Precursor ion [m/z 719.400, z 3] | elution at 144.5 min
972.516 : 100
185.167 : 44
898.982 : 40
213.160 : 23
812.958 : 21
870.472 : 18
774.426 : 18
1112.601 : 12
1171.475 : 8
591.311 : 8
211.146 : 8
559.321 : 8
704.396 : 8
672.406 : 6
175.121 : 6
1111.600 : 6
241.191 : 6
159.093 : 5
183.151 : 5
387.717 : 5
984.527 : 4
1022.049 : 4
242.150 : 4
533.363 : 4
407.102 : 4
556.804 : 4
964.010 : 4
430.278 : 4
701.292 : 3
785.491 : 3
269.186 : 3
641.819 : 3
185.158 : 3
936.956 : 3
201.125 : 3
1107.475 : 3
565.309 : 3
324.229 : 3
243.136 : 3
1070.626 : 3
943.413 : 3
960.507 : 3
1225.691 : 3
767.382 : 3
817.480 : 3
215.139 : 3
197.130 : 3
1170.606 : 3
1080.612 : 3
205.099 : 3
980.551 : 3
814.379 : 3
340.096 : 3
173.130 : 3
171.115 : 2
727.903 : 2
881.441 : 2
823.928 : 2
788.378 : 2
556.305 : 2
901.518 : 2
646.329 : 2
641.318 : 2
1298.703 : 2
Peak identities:
y1 +R 175.121
y6 774.426
y6^2+ 387.717
y7 +W 960.507
y10 +PQI 1298.703
y11^2+ +R 727.903
y13^2+ +GL 812.958
y14^2+ +N(deam) 870.472
y15^2+ +G 898.982
y16^2+ +F 972.516
y17^2+ +V 1022.049
b2 +LV 213.160
y16-17^2+ 964.010
a2 185.167
int GL 171.115
int FG 205.099
int QI 242.150
Imm-W 159.093
Peptide call: LVFGN(deam)GLRPQIWPQFVQR
Estimated probability: 99%
Chemical formula: C102H154N28O24
Calculated monoisotopic mass: 2155.1691 Da
Explained intensity: 62%
Bond coverage: 10 of 17
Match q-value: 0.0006
Protein: long-chain-fatty-acid--CoA ligase (Fatp1, E1JHE4)
Location: 461-478
Protein's organism: Drosophila melanogaster
Stretches of unproven order: G6-L7, P9-I11, P13-Q17

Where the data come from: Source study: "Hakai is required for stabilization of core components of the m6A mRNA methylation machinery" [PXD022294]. The specimen is from Drosophila melanogaster. Sample details: strain: S2R+; material: cells; silac mix: Hakai knockdown (heavy) vs lacZ control knockdown (light), forward. Protease for the digest: trypsin. Tandem mass spectra were obtained on Q Exactive Plus by means of HCD fragmentation.